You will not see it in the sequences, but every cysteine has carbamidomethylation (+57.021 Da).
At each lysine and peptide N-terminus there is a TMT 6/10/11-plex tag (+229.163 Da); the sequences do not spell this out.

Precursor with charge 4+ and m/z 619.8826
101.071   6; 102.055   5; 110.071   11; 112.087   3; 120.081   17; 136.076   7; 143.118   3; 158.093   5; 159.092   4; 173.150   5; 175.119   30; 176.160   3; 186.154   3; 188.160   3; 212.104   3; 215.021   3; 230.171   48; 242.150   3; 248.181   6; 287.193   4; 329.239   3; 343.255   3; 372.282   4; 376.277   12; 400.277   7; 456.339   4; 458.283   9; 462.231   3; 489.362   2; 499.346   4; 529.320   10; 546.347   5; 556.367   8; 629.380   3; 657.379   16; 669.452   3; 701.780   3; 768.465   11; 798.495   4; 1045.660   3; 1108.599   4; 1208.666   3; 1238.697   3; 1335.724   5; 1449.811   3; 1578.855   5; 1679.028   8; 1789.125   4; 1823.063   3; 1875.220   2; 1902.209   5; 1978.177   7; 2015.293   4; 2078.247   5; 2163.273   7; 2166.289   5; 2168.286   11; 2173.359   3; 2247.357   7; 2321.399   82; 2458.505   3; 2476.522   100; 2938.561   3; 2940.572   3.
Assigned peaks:
Imm-E 102.055
Imm-R-17 112.087
Imm-F 120.081
y1-17 158.093
y1 175.119
cleaved tag 230.171
b1 287.193
a2 372.282
b2 400.277
y4 462.231
b3 499.346
b4 556.367
b5 669.452
b6 798.495
y7 1045.660
y10 1679.028
b10 1789.125
b11 1902.209
y13 1978.177
b12 2015.293
b14 2173.359
precursor 2476.522
Match: GLVGIEFKEKLLSAER
Conf.: confident, 99%
Formula: C105[13C]12H197N24[15N]3O30
Calculated monoisotopic mass: 2475.5033 Da
Cleavages seen: 12 of 15
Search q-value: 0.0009
Organism: Homo sapiens
Precursor neutral mass: 2475.501 Da
Order not shown by the fragments: F7-E9, S13-A14

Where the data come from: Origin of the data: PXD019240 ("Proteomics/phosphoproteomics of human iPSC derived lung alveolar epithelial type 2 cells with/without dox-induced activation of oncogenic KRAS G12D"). The sample analysed here came from Homo sapiens. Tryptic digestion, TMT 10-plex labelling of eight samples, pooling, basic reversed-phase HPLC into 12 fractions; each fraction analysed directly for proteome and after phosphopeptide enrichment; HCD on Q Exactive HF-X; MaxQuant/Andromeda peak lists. Conditions of this sample: strain: iPSC line with NKX2-1 GFP and SFTPC tdTomato reporters; material: iPSC-derived alveolar epithelial type 2 cells; genotype: doxycycline-inducible KRAS G12D in AAVS1; extract: whole proteome; tmt mix: doxycycline vs vehicle. Digestion protease: trypsin. The mass spectrometer used for acquisition was Q Exactive HF-X. These are deconvoluted peaks, so an ion of higher charge, the precursor included, can appear at its 1+ m/z.